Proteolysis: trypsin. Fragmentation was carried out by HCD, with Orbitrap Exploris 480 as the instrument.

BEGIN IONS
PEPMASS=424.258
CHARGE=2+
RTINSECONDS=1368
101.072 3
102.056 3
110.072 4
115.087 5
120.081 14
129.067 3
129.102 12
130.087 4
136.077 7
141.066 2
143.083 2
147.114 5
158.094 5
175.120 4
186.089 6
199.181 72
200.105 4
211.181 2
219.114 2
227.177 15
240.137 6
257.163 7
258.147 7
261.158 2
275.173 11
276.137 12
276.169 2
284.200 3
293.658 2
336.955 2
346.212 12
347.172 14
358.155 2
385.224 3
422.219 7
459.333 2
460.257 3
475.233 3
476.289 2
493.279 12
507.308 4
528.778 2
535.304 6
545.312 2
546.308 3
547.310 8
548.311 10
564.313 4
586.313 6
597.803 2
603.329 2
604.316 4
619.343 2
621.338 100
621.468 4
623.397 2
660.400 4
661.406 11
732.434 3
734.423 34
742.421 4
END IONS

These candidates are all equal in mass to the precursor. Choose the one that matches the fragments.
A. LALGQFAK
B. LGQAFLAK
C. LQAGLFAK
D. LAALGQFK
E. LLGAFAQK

Answer: E, LLGAFAQK. How many b and y ions does each candidate match? 3 for A, 3 for B, 2 for C, 3 for D and 9 for E.

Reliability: 99%
Fragment assignments: 621.338 y6, 199.181 a2, 734.423 y7, 227.177 b2, 347.172 int FAQ, 120.081 Imm-F, 276.137 int GAF, 129.102 y1-H2O, 493.279 y4, 346.212 y3, 275.173 y2, 258.147 y2-NH3, 257.163 y2-H2O, 147.114 y1, 564.313 y5, 604.316 y6-NH3, 200.105 int AQ, 130.087 y1-NH3, 129.067 int GA, 284.200 b3, 101.072 Imm-Q, 219.114 int AF